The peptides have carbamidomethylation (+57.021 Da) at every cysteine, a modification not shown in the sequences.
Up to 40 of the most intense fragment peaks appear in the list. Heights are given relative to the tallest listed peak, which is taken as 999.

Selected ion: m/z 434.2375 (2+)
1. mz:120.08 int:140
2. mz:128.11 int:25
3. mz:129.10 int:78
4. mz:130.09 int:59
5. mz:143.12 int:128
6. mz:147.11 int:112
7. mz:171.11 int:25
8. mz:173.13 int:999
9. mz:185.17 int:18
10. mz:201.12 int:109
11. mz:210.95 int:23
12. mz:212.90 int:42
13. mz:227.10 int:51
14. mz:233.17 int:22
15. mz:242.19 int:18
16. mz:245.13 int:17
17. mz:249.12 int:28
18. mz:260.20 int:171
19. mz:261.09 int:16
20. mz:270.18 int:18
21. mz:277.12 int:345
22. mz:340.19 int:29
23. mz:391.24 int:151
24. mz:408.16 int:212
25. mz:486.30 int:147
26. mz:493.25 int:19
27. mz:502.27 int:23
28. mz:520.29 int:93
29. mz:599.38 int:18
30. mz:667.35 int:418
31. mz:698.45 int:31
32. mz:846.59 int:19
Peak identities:
173.13: a2+
667.35: y5+
277.12: FE internal
408.16: FEM internal
260.20: y2+
391.24: y3+
120.08: immonium F
147.11: y1+
201.12: b2+
520.29: y4+
129.10: y1-H2O+
130.09: y1-NH3+
249.12: FE-CO internal
502.27: y4-H2O+
242.19: y2-H2O+
245.13: ML internal
261.09: EM internal
Call: SLFEMLK
Conf.: near certain
Elemental formula: C40H66N8O11S | Calculated monoisotopic mass: 866.4572 Da | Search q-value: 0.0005 | Protein: Hypothetical ABC transporter, periplasmic binding protein (BruAb2_0896, Q577A1) | Position in protein: 313-319 | Species: Brucella abortus | Precursor neutral mass: 866.460 Da

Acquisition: Derived from Brucella abortus. Recorded for this sample: strain: 104-M; material: cells. Protease: trypsin. The mass spectrometer was Q Exactive.